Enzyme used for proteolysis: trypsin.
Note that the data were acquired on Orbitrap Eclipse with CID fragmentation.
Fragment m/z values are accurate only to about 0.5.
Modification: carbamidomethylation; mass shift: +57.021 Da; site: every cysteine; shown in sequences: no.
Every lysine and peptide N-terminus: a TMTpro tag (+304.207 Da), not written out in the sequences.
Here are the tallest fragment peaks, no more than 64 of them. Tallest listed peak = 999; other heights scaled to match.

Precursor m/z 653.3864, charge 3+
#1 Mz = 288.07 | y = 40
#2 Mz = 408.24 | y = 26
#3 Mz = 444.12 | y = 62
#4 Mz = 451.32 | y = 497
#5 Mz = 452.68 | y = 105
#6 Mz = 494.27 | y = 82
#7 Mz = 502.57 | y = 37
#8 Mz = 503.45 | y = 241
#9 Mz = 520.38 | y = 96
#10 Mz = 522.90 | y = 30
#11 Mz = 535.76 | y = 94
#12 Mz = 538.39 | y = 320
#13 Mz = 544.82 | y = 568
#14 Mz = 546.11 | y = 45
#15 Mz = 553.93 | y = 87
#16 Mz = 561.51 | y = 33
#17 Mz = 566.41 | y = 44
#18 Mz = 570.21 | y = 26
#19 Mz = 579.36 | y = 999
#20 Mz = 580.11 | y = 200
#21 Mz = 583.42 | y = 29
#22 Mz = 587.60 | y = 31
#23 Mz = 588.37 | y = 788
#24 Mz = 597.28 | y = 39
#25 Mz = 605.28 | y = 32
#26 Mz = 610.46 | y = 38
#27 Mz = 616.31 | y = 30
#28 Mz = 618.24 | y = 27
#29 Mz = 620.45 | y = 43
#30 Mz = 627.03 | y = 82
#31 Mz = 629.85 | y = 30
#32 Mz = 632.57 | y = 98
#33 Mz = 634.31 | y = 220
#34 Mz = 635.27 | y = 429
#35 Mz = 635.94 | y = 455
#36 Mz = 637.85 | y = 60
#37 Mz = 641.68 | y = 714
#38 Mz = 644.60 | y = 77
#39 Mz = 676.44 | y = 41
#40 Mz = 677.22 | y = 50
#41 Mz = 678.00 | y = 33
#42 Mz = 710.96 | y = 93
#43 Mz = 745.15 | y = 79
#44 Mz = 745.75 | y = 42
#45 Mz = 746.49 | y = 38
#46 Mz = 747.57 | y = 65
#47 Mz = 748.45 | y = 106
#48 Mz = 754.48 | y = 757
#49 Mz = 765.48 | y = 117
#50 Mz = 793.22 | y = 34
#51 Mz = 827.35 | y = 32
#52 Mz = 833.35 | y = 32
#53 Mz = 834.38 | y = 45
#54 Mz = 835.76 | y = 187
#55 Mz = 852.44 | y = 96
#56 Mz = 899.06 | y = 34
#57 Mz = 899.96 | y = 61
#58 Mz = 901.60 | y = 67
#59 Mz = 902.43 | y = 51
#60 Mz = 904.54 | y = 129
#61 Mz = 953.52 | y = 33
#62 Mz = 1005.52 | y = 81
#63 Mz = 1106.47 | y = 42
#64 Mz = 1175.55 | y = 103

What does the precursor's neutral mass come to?
Evaluating 3 × (m/z − 1.00728) gives 1957.137 Da.

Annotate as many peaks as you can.
- 451.32: y1 +K
- 538.39: y2 +S
- 765.48: y4 +LN
- 852.44: y5 +S
- 953.52: y6 +T
- 632.57: b3 +TLL
- 746.49: b4 +N
- 904.54: b6 +SA
- 452.68: b6++
- 1005.52: b7 +T
- 503.45: b7++
- 553.93: b8++ +T
- 710.96: b11++ +SLN
- 754.48: b12++ +S
- 520.38: y2-H2O
- 634.31: y3-H2O
- 748.45: y4-NH3
- 494.27: b7-H2O++
- 544.82: b8-H2O++
- 588.37: b9-H2O++

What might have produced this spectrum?
1) TLLNSATTSLNSK 99%

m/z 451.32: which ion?
The annotation at m/z 451.32 is y1, which stands for the last residue (K), charge 1+.

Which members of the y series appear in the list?
y1, y2, y4, y5 and y6.